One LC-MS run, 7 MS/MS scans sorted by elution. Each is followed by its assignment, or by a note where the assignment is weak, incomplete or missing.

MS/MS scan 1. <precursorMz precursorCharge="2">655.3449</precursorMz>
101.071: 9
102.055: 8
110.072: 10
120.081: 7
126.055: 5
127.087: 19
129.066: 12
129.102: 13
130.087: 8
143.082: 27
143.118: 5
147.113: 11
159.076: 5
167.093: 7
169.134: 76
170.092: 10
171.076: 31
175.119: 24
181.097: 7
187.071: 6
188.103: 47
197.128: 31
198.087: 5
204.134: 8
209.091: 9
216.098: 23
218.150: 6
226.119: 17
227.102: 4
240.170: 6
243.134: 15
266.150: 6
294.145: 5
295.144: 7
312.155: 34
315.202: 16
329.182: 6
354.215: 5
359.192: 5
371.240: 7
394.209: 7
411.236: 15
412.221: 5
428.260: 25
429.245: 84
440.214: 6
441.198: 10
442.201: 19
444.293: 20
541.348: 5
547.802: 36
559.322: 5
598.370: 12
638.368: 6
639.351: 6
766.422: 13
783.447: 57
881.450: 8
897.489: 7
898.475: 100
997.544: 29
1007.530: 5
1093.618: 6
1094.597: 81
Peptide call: NTPVN[Deamidated]QGGIGPVR (0.99)
Precursor mass error: -2.6 ppm
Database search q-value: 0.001
Fragment matches:
101.071: 9 [Imm-Q]
102.055: 8 [none]
110.072: 10 [none]
120.081: 7 [none]
126.055: 5 [none]
127.087: 19 [none]
129.066: 12 [none]
129.102: 13 [none]
130.087: 8 [none]
143.082: 27 [none]
143.118: 5 [none]
147.113: 11 [none]
159.076: 5 [none]
167.093: 7 [none]
169.134: 76 [int(PV-CO)]
170.092: 10 [none]
171.076: 31 [none]
175.119: 24 [y1]
181.097: 7 [none]
187.071: 6 [none]
188.103: 47 [a2]
197.128: 31 [int(PV)]
198.087: 5 [b2-H2O]
204.134: 8 [none]
209.091: 9 [none]
216.098: 23 [b2]
218.150: 6 [none]
226.119: 17 [none]
227.102: 4 [none]
240.170: 6 [none]
243.134: 15 [none]
266.150: 6 [none]
294.145: 5 [none]
295.144: 7 [none]
312.155: 34 [int(PVN[Deamidated])]
315.202: 16 [none]
329.182: 6 [none]
354.215: 5 [y3-NH3]
359.192: 5 [none]
371.240: 7 [y3]
394.209: 7 [b4-H2O]
411.236: 15 [y4-NH3]
412.221: 5 [b4]
428.260: 25 [y4]
429.245: 84 [none]
440.214: 6 [int(PVN[Deamidated]Q)]
441.198: 10 [none]
442.201: 19 [none]
444.293: 20 [none]
541.348: 5 [y5]
547.802: 36 [y11^2]
559.322: 5 [none]
598.370: 12 [y6]
638.368: 6 [y7-NH3]
639.351: 6 [none]
766.422: 13 [y8-NH3]
783.447: 57 [y8]
881.450: 8 [y9-NH3]
897.489: 7 [none]
898.475: 100 [y9]
997.544: 29 [y10]
1007.530: 5 [none]
1093.618: 6 [none]
1094.597: 81 [y11]

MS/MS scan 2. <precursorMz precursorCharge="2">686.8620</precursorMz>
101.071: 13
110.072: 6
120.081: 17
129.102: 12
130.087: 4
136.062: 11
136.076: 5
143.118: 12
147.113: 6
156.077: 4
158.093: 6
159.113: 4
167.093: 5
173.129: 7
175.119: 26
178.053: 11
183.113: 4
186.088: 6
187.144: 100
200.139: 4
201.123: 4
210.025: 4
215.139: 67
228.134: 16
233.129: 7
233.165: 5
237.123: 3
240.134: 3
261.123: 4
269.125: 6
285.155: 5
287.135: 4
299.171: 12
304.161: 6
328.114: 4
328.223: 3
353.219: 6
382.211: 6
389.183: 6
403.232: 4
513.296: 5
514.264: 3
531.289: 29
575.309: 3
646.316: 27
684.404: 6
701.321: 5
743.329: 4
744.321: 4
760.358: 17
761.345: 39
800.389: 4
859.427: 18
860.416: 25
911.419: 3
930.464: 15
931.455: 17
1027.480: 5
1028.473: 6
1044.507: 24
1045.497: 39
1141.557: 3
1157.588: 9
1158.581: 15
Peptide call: TLINAVN[Deamidated]DQVER (0.45); alternatively TLINAVNDQVER via the M+1 peak (0.30); alternatively TLIN[Deamidated]AVNDQVER (0.10)
Deamidation and a 13C precursor both add about 1 Da.
Fragment matches (top candidate):
101.071: 13 [Imm-Q]
110.072: 6 [none]
120.081: 17 [none]
129.102: 12 [none]
130.087: 4 [none]
136.062: 11 [none]
136.076: 5 [none]
143.118: 12 [none]
147.113: 6 [none]
156.077: 4 [none]
158.093: 6 [y1-NH3]
159.113: 4 [none]
167.093: 5 [none]
173.129: 7 [none]
175.119: 26 [y1]
178.053: 11 [none]
183.113: 4 [none]
186.088: 6 [int(NA)]
187.144: 100 [a2]
200.139: 4 [int(IN-CO)]
201.123: 4 [none]
210.025: 4 [none]
215.139: 67 [b2]
228.134: 16 [int(IN)]
233.129: 7 [none]
233.165: 5 [none]
237.123: 3 [none]
240.134: 3 [none]
261.123: 4 [none]
269.125: 6 [none]
285.155: 5 [int(NAV)]
287.135: 4 [y2-NH3]
299.171: 12 [int(INA)]
304.161: 6 [y2]
328.114: 4 [none]
328.223: 3 [b3]
353.219: 6 [none]
382.211: 6 [none]
389.183: 6 [none]
403.232: 4 [y3]
513.296: 5 [b5]
514.264: 3 [y4-NH3]
531.289: 29 [y4]
575.309: 3 [none]
646.316: 27 [y5]
684.404: 6 [none]
701.321: 5 [none]
743.329: 4 [y6-H2O]
744.321: 4 [y6-NH3]
760.358: 17 [none]
761.345: 39 [y6]
800.389: 4 [none]
859.427: 18 [none]
860.416: 25 [y7]
911.419: 3 [none]
930.464: 15 [none]
931.455: 17 [y8]
1027.480: 5 [y9-H2O]
1028.473: 6 [y9-NH3]
1044.507: 24 [none]
1045.497: 39 [y9]
1141.557: 3 [y10-NH3]
1157.588: 9 [none]
1158.581: 15 [y10]

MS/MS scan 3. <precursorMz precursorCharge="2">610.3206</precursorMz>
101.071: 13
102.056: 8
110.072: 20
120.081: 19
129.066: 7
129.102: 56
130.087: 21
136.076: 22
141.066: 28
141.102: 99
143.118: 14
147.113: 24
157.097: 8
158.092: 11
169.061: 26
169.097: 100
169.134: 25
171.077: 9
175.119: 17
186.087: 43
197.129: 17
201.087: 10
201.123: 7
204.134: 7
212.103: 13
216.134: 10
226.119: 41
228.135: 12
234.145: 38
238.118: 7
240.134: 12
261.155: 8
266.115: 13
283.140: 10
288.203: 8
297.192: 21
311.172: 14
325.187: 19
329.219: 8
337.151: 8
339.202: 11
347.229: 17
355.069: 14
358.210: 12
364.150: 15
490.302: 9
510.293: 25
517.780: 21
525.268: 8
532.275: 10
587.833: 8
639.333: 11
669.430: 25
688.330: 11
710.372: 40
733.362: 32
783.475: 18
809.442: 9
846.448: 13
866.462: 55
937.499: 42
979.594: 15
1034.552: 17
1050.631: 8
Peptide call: ANPAGVAEYLSK (0.99)
Precursor mass error: +1.8 ppm
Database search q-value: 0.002
Fragment matches:
101.071: 13 [none]
102.056: 8 [Imm-E]
110.072: 20 [none]
120.081: 19 [none]
129.066: 7 [none]
129.102: 56 [y1-H2O]
130.087: 21 [y1-NH3]
136.076: 22 [Imm-Y]
141.066: 28 [none]
141.102: 99 [none]
143.118: 14 [none]
147.113: 24 [y1]
157.097: 8 [none]
158.092: 11 [a2]
169.061: 26 [b2-NH3]
169.097: 100 [none]
169.134: 25 [none]
171.077: 9 [none]
175.119: 17 [none]
186.087: 43 [b2]
197.129: 17 [none]
201.087: 10 [none]
201.123: 7 [none]
204.134: 7 [none]
212.103: 13 [none]
216.134: 10 [y2-H2O]
226.119: 41 [int(PAG)]
228.135: 12 [int(AGV)]
234.145: 38 [y2]
238.118: 7 [none]
240.134: 12 [none]
261.155: 8 [none]
266.115: 13 [b3-NH3]
283.140: 10 [b3]
288.203: 8 [none]
297.192: 21 [none]
311.172: 14 [none]
325.187: 19 [int(PAGV)]
329.219: 8 [y3-H2O]
337.151: 8 [b4-NH3]
339.202: 11 [none]
347.229: 17 [y3]
355.069: 14 [none]
358.210: 12 [none]
364.150: 15 [int(AEY)]
490.302: 9 [none]
510.293: 25 [y4]
517.780: 21 [y10^2]
525.268: 8 [int(PAGVAE)]
532.275: 10 [none]
587.833: 8 [none]
639.333: 11 [y5]
669.430: 25 [none]
688.330: 11 [none]
710.372: 40 [y6]
733.362: 32 [none]
783.475: 18 [none]
809.442: 9 [y7]
846.448: 13 [none]
866.462: 55 [y8]
937.499: 42 [y9]
979.594: 15 [none]
1034.552: 17 [y10]
1050.631: 8 [none]

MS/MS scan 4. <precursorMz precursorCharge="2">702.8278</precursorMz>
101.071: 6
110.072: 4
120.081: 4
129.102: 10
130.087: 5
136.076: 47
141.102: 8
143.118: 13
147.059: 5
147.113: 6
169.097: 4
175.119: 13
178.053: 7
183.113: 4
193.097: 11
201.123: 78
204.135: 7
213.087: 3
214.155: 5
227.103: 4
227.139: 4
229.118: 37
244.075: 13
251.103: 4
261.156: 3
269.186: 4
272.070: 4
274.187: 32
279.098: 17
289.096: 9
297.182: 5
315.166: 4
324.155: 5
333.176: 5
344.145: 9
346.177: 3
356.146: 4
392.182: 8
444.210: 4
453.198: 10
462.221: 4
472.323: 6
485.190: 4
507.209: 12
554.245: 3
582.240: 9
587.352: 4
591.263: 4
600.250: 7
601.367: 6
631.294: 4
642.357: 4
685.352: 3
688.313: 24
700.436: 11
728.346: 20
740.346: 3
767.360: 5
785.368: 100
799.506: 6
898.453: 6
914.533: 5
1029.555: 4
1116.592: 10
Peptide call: DLYDLPPEEE[Carbamidomethyl]K (0.75)
Fragment matches:
101.071: 6 [none]
110.072: 4 [none]
120.081: 4 [none]
129.102: 10 [y1-H2O]
130.087: 5 [y1-NH3]
136.076: 47 [Imm-Y]
141.102: 8 [none]
143.118: 13 [none]
147.059: 5 [none]
147.113: 6 [y1]
169.097: 4 [none]
175.119: 13 [none]
178.053: 7 [none]
183.113: 4 [none]
193.097: 11 [none]
201.123: 78 [a2]
204.135: 7 [none]
213.087: 3 [none]
214.155: 5 [none]
227.103: 4 [int(PE)]
227.139: 4 [none]
229.118: 37 [b2]
244.075: 13 [none]
251.103: 4 [int(YD-CO)]
261.156: 3 [none]
269.186: 4 [none]
272.070: 4 [none]
274.187: 32 [none]
279.098: 17 [int(YD)]
289.096: 9 [none]
297.182: 5 [none]
315.166: 4 [y2-H2O]
324.155: 5 [int(PPE)]
333.176: 5 [y2]
344.145: 9 [none]
346.177: 3 [none]
356.146: 4 [int(PEE)]
392.182: 8 [b3]
444.210: 4 [y3-H2O]
453.198: 10 [int(PPEE)]
462.221: 4 [y3]
472.323: 6 [none]
485.190: 4 [none]
507.209: 12 [b4]
554.245: 3 [none]
582.240: 9 [none]
587.352: 4 [none]
591.263: 4 [y4]
600.250: 7 [none]
601.367: 6 [none]
631.294: 4 [none]
642.357: 4 [none]
685.352: 3 [none]
688.313: 24 [y5]
700.436: 11 [none]
728.346: 20 [none]
740.346: 3 [none]
767.360: 5 [y6-H2O]
785.368: 100 [y6]
799.506: 6 [none]
898.453: 6 [y7]
914.533: 5 [none]
1029.555: 4 [none]
1116.592: 10 [none]

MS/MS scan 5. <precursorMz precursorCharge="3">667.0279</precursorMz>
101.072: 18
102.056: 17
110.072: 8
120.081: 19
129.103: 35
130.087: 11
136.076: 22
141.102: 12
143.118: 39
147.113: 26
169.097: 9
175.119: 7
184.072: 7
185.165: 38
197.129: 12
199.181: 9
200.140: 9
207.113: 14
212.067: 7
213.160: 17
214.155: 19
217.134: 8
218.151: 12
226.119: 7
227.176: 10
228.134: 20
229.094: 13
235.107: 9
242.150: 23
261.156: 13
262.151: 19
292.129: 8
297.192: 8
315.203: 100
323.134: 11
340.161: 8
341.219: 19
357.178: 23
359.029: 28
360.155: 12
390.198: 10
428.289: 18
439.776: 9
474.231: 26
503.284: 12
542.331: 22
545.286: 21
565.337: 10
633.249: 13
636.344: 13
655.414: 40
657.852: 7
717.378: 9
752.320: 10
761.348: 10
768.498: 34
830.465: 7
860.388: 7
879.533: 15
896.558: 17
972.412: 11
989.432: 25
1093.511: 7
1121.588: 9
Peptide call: NNKPFDGSEIQLLNLPAK via the M+1 peak (0.99)
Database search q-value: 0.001
Fragment matches:
101.072: 18 [Imm-Q]
102.056: 17 [Imm-E]
110.072: 8 [none]
120.081: 19 [Imm-F]
129.103: 35 [y1-H2O]
130.087: 11 [y1-NH3]
136.076: 22 [none]
141.102: 12 [none]
143.118: 39 [none]
147.113: 26 [y1]
169.097: 9 [none]
175.119: 7 [none]
184.072: 7 [none]
185.165: 38 [none]
197.129: 12 [none]
199.181: 9 [none]
200.140: 9 [y2-H2O]
207.113: 14 [none]
212.067: 7 [b2-NH3]
213.160: 17 [none]
214.155: 19 [none]
217.134: 8 [none]
218.151: 12 [y2]
226.119: 7 [none]
227.176: 10 [none]
228.134: 20 [none]
229.094: 13 [b2]
235.107: 9 [none]
242.150: 23 [none]
261.156: 13 [none]
262.151: 19 [none]
292.129: 8 [none]
297.192: 8 [y3-H2O]
315.203: 100 [y3]
323.134: 11 [none]
340.161: 8 [b3-NH3]
341.219: 19 [int(LLN)]
357.178: 23 [none]
359.029: 28 [none]
360.155: 12 [int(PFD)]
390.198: 10 [none]
428.289: 18 [y4]
439.776: 9 [none]
474.231: 26 [none]
503.284: 12 [none]
542.331: 22 [y5]
545.286: 21 [none]
565.337: 10 [none]
633.249: 13 [int(PFDGSE)]
636.344: 13 [none]
655.414: 40 [y6]
657.852: 7 [none]
717.378: 9 [none]
752.320: 10 [none]
761.348: 10 [none]
768.498: 34 [y7]
830.465: 7 [none]
860.388: 7 [b8]
879.533: 15 [y8-NH3]
896.558: 17 [y8]
972.412: 11 [b9-NH3]
989.432: 25 [b9]
1093.511: 7 [none]
1121.588: 9 [none]

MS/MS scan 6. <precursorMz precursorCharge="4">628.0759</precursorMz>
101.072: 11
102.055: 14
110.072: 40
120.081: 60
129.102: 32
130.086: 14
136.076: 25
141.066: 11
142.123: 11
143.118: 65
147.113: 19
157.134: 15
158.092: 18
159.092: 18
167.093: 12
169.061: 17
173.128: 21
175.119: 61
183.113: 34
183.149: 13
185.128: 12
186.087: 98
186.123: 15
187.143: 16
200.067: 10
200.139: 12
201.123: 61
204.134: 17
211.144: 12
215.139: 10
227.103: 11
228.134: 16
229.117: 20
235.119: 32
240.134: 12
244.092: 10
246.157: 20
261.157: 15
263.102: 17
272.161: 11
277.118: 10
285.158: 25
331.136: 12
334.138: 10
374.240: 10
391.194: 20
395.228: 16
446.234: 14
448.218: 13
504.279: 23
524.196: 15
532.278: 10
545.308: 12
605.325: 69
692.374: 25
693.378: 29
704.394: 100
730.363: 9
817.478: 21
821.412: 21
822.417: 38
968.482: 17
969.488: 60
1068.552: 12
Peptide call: EVADGIVHVHASFNNTIVTITDR via the M+1 peak (0.85)
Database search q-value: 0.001
Fragment matches:
101.072: 11 [none]
102.055: 14 [a1]
110.072: 40 [Imm-H]
120.081: 60 [Imm-F]
129.102: 32 [none]
130.086: 14 [none]
136.076: 25 [none]
141.066: 11 [none]
142.123: 11 [none]
143.118: 65 [none]
147.113: 19 [none]
157.134: 15 [none]
158.092: 18 [y1-NH3]
159.092: 18 [none]
167.093: 12 [none]
169.061: 17 [none]
173.128: 21 [none]
175.119: 61 [y1]
183.113: 34 [none]
183.149: 13 [none]
185.128: 12 [none]
186.087: 98 [none]
186.123: 15 [none]
187.143: 16 [none]
200.067: 10 [none]
200.139: 12 [none]
201.123: 61 [a2]
204.134: 17 [none]
211.144: 12 [none]
215.139: 10 [none]
227.103: 11 [none]
228.134: 16 [none]
229.117: 20 [b2]
235.119: 32 [none]
240.134: 12 [none]
244.092: 10 [int(ADG)]
246.157: 20 [none]
261.157: 15 [none]
263.102: 17 [none]
272.161: 11 [a3]
277.118: 10 [none]
285.158: 25 [none]
331.136: 12 [none]
334.138: 10 [none]
374.240: 10 [none]
391.194: 20 [y3]
395.228: 16 [none]
446.234: 14 [none]
448.218: 13 [none]
504.279: 23 [y4]
524.196: 15 [none]
532.278: 10 [none]
545.308: 12 [none]
605.325: 69 [y5]
692.374: 25 [none]
693.378: 29 [none]
704.394: 100 [y6]
730.363: 9 [none]
817.478: 21 [y7]
821.412: 21 [b8]
822.417: 38 [b8 isotope]
968.482: 17 [none]
969.488: 60 [none]
1068.552: 12 [none]

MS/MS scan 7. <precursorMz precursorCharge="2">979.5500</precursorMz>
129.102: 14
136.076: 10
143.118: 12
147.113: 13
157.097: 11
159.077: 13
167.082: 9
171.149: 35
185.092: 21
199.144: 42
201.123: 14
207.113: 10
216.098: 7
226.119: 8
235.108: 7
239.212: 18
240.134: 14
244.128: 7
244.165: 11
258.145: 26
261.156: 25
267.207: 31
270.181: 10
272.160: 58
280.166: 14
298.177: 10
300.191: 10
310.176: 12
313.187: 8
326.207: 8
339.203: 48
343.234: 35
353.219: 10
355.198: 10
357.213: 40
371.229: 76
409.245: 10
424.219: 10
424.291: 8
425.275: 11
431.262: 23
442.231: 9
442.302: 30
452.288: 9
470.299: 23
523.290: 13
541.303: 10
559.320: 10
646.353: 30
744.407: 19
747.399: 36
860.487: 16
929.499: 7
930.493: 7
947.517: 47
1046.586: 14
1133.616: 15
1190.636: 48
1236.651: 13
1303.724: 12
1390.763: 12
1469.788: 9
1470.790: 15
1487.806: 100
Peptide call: VVTGLPSLGSVSLTSQGINK via the M+1 peak (0.99)
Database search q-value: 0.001
Fragment matches:
129.102: 14 [y1-H2O]
136.076: 10 [none]
143.118: 12 [none]
147.113: 13 [y1]
157.097: 11 [int(PS-CO)]
159.077: 13 [int(TG)]
167.082: 9 [int(PS-H2O)]
171.149: 35 [a2]
185.092: 21 [int(PS)]
199.144: 42 [b2]
201.123: 14 [int(VT)]
207.113: 10 [none]
216.098: 7 [int(SQ)]
226.119: 8 [none]
235.108: 7 [none]
239.212: 18 [none]
240.134: 14 [int(VTG-H2O)]
244.128: 7 [y2-NH3]
244.165: 11 [none]
258.145: 26 [int(VTG)]
261.156: 25 [y2]
267.207: 31 [none]
270.181: 10 [none]
272.160: 58 [int(TGL)]
280.166: 14 [int(LPS-H2O)]
298.177: 10 [int(LPS)]
300.191: 10 [b3]
310.176: 12 [none]
313.187: 8 [none]
326.207: 8 [none]
339.203: 48 [b4-H2O]
343.234: 35 [none]
353.219: 10 [none]
355.198: 10 [int(GLPS)]
357.213: 40 [b4]
371.229: 76 [int(VTGL)]
409.245: 10 [none]
424.219: 10 [none]
424.291: 8 [none]
425.275: 11 [none]
431.262: 23 [y4]
442.231: 9 [int(PSLGS)]
442.302: 30 [a5]
452.288: 9 [b5-H2O]
470.299: 23 [b5]
523.290: 13 [none]
541.303: 10 [none]
559.320: 10 [y5]
646.353: 30 [y6]
744.407: 19 [y15^2]
747.399: 36 [y7]
860.487: 16 [y8]
929.499: 7 [none]
930.493: 7 [y9-NH3]
947.517: 47 [y9]
1046.586: 14 [y10]
1133.616: 15 [y11]
1190.636: 48 [y12]
1236.651: 13 [none]
1303.724: 12 [y13]
1390.763: 12 [y14]
1469.788: 9 [y15-H2O]
1470.790: 15 [y15-NH3]
1487.806: 100 [y15]

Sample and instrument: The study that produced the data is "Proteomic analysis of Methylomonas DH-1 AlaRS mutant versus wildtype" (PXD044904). The sample analysed here came from Methylomonas sp. Experimental condition: strain: DH-1; material: cells; medium: nitrate mineral salts medium with 20% methane. Peptides were produced with trypsin as the protease. Tandem mass spectra were obtained on Q Exactive Plus by means of HCD fragmentation.